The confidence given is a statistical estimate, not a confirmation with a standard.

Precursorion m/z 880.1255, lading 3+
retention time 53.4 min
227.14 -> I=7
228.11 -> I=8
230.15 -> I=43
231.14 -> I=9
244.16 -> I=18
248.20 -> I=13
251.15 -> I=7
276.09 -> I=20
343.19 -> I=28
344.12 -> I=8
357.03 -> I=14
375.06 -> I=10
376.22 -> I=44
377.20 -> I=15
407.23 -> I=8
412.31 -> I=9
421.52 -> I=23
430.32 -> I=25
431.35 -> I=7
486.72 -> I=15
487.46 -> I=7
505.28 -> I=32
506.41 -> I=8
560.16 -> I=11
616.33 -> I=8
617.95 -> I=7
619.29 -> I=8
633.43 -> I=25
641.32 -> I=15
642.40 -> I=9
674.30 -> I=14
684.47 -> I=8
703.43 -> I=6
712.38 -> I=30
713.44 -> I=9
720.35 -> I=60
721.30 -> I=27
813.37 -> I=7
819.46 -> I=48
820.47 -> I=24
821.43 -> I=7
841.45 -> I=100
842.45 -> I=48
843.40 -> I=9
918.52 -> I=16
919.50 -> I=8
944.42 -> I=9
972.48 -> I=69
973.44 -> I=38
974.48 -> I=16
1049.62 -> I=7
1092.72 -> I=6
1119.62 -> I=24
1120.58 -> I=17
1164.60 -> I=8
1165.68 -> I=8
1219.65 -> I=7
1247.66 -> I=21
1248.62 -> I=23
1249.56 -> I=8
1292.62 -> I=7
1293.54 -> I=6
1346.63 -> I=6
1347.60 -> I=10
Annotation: 376.22 y1+ +K[TMT6plex], 505.28 y2+ +E, 633.43 y3+ +Q, 720.35 y4+ +S, 819.46 y5+ +V, 918.52 y6+ +V, 1049.62 y7+ +M, 1164.60 y8+ +D, 1292.62 y9+ +Q, 343.19 b1+ +[TMT6plex]-L, 430.32 b2+ +S, 641.32 b5+ +PGG, 712.38 b6+ +A, 841.45 b7+ +E, 972.48 b8+ +M, 486.72 b8++, 1119.62 b9+ +F, 1247.66 b10+ +Q, 1346.63 b11+ +V, 674.30 b11++, 616.33 y3-NH3+, 703.43 y4-NH3+, 684.47 a6+, 813.37 a7+, 377.20 y1+ isotope, 431.35 b2+ isotope, 506.41 y2+ isotope, 713.44 b6+ isotope, 721.30 y4+ isotope, 820.47 y5+ isotope, 842.45 b7+ isotope, 919.50 y6+ isotope, 973.44 b8+ isotope, 1120.58 b9+ isotope, 1293.54 y9+ isotope
What it could be:
- [TMT6plex]-LSPGGAEMFQVQDMVVSQEK[TMT6plex]: firm
Precursor error: -0.1 ppm; Share of listed intensity explained: 71%; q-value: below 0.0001; Source protein: Integrin alpha-9 (Itga9, B8JK39); Location: 834-853; Precursor neutral mass: 2637.355 Da

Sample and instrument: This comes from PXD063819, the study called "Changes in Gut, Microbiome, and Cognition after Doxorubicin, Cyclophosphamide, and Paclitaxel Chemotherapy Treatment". The specimen is from Mus musculus. Protease used: trypsin. Data were collected on Orbitrap Eclipse. Fragments were measured at unit resolution, so match them within 0.5 m/z.